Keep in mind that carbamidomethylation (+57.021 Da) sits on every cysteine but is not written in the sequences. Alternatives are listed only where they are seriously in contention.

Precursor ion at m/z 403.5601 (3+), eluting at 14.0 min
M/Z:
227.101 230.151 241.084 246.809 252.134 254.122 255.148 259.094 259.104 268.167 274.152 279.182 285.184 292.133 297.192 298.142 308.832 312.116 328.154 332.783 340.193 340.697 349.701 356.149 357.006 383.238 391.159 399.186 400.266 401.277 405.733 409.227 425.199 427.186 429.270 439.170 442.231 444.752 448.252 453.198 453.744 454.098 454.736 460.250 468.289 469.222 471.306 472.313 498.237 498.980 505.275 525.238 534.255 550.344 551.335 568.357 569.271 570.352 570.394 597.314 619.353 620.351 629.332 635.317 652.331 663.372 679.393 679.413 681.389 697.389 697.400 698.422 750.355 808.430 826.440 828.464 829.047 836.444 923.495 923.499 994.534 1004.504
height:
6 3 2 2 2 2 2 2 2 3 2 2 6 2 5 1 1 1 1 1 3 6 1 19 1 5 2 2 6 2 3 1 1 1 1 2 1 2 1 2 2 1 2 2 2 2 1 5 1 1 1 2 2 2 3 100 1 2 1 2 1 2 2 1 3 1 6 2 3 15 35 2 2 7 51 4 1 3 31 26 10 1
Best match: ITAPEEPAKPR (99%)
PTMs: none
Molecular formula: C53H89N15O17
Calculated monoisotopic mass: 1207.6561 Da
Cleavages seen: 7 of 10
Protein match: Sec-independent protein translocase protein TatB (tatB, Q57DM4)
Residues: 144-154
Taxon: Brucella abortus
Neutral mass: 1207.658 Da
Specificity: one end was not made by the enzyme
Assignments: 400.27 (y3); 471.31 (y4); 568.36 (y5); 697.40 (y6); 826.44 (y7); 923.50 (y8); 994.53 (y9); 255.15 (y2-NH3); 383.24 (y3-NH3); 551.34 (y5-NH3); 679.39 (y6-H2O); 808.43 (y7-H2O); 268.17 (b3-H2O); 460.25 (b9-H2O^2); 227.10 (PE internal); 241.08 (EE-H2O internal); 259.09 (EE internal); 297.19 (PAK internal); 298.14 (APE internal); 399.19 (TAPE internal); 427.19 (APEE internal); 453.20 (PEEP internal); 652.33 (PEEPAK internal)

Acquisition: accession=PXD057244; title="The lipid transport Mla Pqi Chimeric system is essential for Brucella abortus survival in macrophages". Organism: Brucella abortus. Sample conditions: material: cell lysate; extract: Strep-tag affinity pull-down of MpcA (MagStrep XT beads). The proteins were cleaved with trypsin. MS/MS acquired on timsTOF Pro.